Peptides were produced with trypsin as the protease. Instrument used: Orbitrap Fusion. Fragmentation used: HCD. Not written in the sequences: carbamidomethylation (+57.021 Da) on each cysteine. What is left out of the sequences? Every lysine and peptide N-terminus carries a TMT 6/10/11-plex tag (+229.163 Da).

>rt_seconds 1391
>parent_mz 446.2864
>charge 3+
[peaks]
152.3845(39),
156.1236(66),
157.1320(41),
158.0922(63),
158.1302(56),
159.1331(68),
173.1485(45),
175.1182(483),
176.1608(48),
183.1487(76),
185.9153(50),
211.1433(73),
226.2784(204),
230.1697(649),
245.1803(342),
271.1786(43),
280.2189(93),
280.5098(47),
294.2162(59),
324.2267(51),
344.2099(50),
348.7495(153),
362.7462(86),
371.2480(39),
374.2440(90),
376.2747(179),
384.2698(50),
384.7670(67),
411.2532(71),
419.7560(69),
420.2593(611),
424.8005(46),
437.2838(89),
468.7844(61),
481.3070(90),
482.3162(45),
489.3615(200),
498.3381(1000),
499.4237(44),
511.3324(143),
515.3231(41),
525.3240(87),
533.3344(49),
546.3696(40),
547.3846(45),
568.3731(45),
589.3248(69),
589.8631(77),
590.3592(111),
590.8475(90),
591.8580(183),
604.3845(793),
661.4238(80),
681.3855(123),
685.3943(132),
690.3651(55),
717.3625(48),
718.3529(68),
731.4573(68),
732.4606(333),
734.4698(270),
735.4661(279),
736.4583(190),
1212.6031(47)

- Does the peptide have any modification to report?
  Negative.

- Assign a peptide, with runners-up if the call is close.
    KHDPLLR, 98%

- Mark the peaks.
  {"y4+": 498.3381, "intact tag": 230.1697, "b3++": 420.2593, "y1+": 175.1182, "y4-NH3+": 481.3070, "b5++": 525.3240, "b2++": 362.7462, "b3-H2O++": 411.2532, "y1-NH3+": 158.0922, "b4++": 468.7844, "b1++": 294.2162, "internal PLL": 324.2267, "y2-NH3+": 271.1786}

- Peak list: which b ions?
  b1, b2, b3, b4 and b5.

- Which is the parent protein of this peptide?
  Inositol polyphosphate 5-phosphatase K (INPP5K, Q9BT40), residues 228 to 234.

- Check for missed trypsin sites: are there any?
  Uncut after K1; total 1.